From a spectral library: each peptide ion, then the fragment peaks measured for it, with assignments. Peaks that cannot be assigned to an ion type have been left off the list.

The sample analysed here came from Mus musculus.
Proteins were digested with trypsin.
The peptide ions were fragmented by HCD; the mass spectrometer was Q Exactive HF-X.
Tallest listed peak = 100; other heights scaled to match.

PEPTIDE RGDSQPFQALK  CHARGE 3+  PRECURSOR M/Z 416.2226
- 120.081	49 <Imm-F>
- 129.102	100 <y(1)-H2O>
- 147.113	39 <y(1)>
- 260.197	11 <y(2)>
- 329.156	40 <b(3)>
- 331.235	14 <y(3)>
- 352.209	14 <y(6)++>
- 373.186	22 <int(QPF)>
- 398.171	15 <b(4)-H2O>
- 444.224	23 <int(PFQA)>
- 516.249	11 <a(5)>
- 544.246	26 <b(5)>
- 606.363	18 <y(5)>
- 703.415	33 <y(6)>
Est. probability: 99%

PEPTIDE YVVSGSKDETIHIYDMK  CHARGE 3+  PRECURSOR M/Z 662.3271
- 147.113	28 <y(1)>
- 235.144	100 <a(2)>
- 263.139	56 <b(2)>
- 278.153	55 <y(2)>
- 393.180	9 <y(3)>
- 669.326	11 <y(5)>
- 768.864	9 <y(13)++>
- 812.387	24 <y(14)++>
- 861.920	23 <y(15)++>
- 1149.551	4 <y(9)>
- 1179.585	4 <b(11)>
- 1264.582	8 <y(10)>
Est. probability: 99%

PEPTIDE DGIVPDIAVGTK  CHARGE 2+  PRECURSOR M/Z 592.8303
- 84.081	9 <Imm-K-NH3>
- 86.097	100 <Imm-L/I>
- 129.102	16 <y(1)-H2O>
- 147.113	4 <y(1)>
- 213.088	6 <int(PD)>
- 258.145	26 <a(3)>
- 286.140	77 <b(3)>
- 305.182	8 <y(3)>
- 326.171	4 <int(PDI)>
- 385.208	5 <b(4)>
- 397.207	9 <int(PDIA)>
- 400.729	15 <y(8)++>
- 404.251	8 <y(4)>
- 475.289	8 <y(5)>
- 588.372	9 <y(6)>
- 703.401	5 <y(7)>
- 782.442	4 <y(8)-H2O>
- 800.451	75 <y(8)>
- 899.521	17 <y(9)>
Est. probability: 99%